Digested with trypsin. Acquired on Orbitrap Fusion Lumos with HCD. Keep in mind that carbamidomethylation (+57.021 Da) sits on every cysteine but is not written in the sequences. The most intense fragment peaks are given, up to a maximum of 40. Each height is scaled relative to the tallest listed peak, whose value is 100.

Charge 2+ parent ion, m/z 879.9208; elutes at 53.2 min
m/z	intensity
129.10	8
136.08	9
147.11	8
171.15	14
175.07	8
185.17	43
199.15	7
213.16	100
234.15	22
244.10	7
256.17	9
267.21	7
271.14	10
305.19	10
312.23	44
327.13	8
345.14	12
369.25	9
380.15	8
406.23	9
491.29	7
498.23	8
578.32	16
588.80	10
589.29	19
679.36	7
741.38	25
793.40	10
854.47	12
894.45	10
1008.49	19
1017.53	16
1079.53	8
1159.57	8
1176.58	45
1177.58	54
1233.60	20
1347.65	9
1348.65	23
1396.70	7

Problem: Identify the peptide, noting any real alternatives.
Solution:
* SSSTYSEYIYSGTVSK (prob. 90%)

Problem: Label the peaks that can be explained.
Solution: y1-18 = 129.10 | immonium Y = 136.08 | y1 = 147.11 | b2 = 175.07 | y2 = 234.15 | b3-18 = 244.10 | b4-18 = 345.14 | internal YSE = 380.15 | y5 = 491.29 | y6 = 578.32 | y7 = 741.38 | y8 = 854.47 | y9 = 1017.53 | y11 = 1233.60
Likely interfering peptide: VIVVGNPANTNCLTASK (2+), giving b2 = 213.16 | y3 = 305.19 | b3 = 312.23 | y4 = 406.23 | y7 = 793.40 | y11 = 1176.58 | y13 = 1347.65